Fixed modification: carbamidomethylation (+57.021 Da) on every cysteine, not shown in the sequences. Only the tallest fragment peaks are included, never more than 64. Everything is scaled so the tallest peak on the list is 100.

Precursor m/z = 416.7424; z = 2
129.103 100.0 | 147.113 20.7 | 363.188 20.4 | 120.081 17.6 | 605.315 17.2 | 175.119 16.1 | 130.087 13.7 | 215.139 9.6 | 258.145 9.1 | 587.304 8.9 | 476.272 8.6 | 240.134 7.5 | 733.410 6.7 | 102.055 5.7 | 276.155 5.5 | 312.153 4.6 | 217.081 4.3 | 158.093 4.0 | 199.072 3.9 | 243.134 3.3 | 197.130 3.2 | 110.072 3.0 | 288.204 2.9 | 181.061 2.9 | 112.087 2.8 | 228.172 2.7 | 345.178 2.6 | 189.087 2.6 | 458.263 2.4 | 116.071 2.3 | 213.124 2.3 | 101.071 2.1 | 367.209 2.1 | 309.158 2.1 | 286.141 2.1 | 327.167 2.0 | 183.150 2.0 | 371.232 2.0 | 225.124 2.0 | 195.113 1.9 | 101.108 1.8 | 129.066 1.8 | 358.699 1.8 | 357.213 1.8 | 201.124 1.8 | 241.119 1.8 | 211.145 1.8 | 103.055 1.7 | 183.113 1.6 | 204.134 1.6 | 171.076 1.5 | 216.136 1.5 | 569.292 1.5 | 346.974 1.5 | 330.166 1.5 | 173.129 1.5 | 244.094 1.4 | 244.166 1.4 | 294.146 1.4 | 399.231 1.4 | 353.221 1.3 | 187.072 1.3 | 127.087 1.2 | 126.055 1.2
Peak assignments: y1+ at 147.113, y2+ at 276.155, y3+ at 363.188, y4+ at 476.272, y5+ at 605.315, y6+ at 733.410, y6++ at 367.209, b2+ at 228.172, b3+ at 357.213, y1-H2O+ at 129.103, y1-NH3+ at 130.087, y2-H2O+ at 258.145, y3-H2O+ at 345.178, y4-H2O+ at 458.263, y5-H2O+ at 587.304, y6-NH3++ at 358.699, b2-NH3+ at 211.145, int(EIS-H2O) at 312.153, int(EIS) at 330.166, int(KEI-H2O) at 353.221, int(KEI) at 371.232, imm. K at 101.108, imm. E at 102.055
Proposed peptides:
1. VKEISEK	0.65
2. VKELSEK	0.35
The I/L forms fit the peaks equally well.
Measured neutral mass: 831.470 Da

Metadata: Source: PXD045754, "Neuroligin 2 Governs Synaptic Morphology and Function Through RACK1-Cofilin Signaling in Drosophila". The sample originates from Drosophila melanogaster. The study asks how Drosophila Neuroligin 2 (DNlg2) controls F-actin assembly at the neuromuscular junction. Mass spectrometry was used to find DNlg2-interacting proteins. One experiment used GFP-Trap pull-down of EGFP-tagged DNlg2 against a GFP-only control. The other used GST pull-downs of the extracellular and intracellular DNlg2 fragments incubated with adult fly head lysate. Sample details: extract: affinity pull-down. The protease used was trypsin. Acquisition: HCD on Q Exactive.